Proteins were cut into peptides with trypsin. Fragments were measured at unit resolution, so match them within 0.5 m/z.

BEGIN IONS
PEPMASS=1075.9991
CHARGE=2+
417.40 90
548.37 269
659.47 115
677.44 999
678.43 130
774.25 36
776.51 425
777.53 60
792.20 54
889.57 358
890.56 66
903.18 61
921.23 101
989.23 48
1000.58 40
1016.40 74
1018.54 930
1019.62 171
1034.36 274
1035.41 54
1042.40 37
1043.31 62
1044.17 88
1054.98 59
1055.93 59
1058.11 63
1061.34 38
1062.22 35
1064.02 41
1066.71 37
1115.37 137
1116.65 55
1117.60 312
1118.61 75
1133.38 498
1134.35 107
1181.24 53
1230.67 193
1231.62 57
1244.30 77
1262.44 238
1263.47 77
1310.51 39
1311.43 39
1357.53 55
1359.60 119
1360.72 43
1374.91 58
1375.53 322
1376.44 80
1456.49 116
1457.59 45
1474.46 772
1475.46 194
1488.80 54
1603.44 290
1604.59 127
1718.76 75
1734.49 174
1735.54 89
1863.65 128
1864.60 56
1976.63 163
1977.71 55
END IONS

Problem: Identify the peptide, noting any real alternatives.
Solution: ADM[Oxidation]VDDEELVELVEMEIR - firm

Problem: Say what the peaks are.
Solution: 677.44 y5; 1018.54 y8; 1474.46 b13; 1133.38 b10; 776.51 y6; 889.57 y7; 1375.53 b12; 1117.60 y9; 1603.44 b14 or y13; 1034.36 b9; 548.37 y4; 1262.44 b11; 1475.46 b13 13C; 1230.67 y10; 1734.49 b15; 1019.62 y8 13C; 1976.63 b17; 1115.37 b10-H2O; 678.43 y5 13C; 1863.65 b16; 1359.60 y11; 1456.49 b13-H2O; 1134.35 b10 13C; 921.23 b8; 417.40 y3; 1735.54 b15 13C; 1376.44 b12 13C; 1263.47 b11 13C; 1244.30 b11-H2O; 1118.61 y9 13C; 1718.76 y14; 1016.40 b9-H2O; 890.56 y7 13C; 903.18 b8-H2O; 777.53 y6 13C; 1231.62 y10 13C; 1864.60 b16 13C; 1357.53 b12-H2O; 1977.71 b17 13C; 1035.41 b9 13C; 792.20 b7; 1488.80 y12; 1457.59 b13-H2O 13C; 1360.72 y11 13C; 1000.58 y8-H2O; 774.25 b7-H2O

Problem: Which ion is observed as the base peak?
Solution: Peak m/z 677.44 -> y5: the last 5 residues (EMEIR), charge 1+.

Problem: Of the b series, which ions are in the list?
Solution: b7, b8, b9, b10, b11, b12, b13, b15, b16 and b17.

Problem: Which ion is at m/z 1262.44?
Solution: For m/z 1262.44, the assignment is b11: the first 11 residues (ADMVDDEELVE), charge 1+.